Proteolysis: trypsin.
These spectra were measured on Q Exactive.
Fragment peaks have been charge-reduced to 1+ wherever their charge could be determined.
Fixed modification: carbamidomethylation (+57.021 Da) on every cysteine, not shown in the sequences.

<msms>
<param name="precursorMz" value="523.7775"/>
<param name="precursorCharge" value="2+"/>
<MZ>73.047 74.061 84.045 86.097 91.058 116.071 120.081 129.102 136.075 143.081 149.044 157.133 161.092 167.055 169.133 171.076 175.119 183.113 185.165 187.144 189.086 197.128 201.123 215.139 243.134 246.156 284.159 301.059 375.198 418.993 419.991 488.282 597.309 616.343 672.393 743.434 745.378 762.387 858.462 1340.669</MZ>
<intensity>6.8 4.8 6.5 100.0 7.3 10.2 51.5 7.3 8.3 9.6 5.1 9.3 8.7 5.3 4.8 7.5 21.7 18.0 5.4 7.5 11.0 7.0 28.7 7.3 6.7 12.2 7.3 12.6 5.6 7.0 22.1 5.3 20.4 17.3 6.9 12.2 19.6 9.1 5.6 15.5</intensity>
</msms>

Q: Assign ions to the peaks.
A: 74.061 (immonium T), 84.045 (immonium E-H2O), 86.097 (immonium L/I), 161.092 (a2+), 171.076 (b2-H2O+), 175.119 (y1+), 187.144 (int(TL-CO)), 189.086 (b2+), 197.128 (int(TL-H2O)), 215.139 (int(TL)), 243.134 (int(LE)), 246.156 (y2+), 284.159 (b3-H2O+), 375.198 (y3+), 488.282 (y4+), 616.343 (y5+), 745.378 (y6+), 858.462 (y7+)

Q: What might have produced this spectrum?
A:
  STLEQLEAR: almost certain

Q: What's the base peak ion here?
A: At m/z 86.097 the ion is immonium L/I, which denotes the immonium ion of leucine or isoleucine.

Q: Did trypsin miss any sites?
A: Zero.

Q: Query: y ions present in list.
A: y1, y2, y3, y4, y5, y6 and y7.

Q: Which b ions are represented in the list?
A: b2.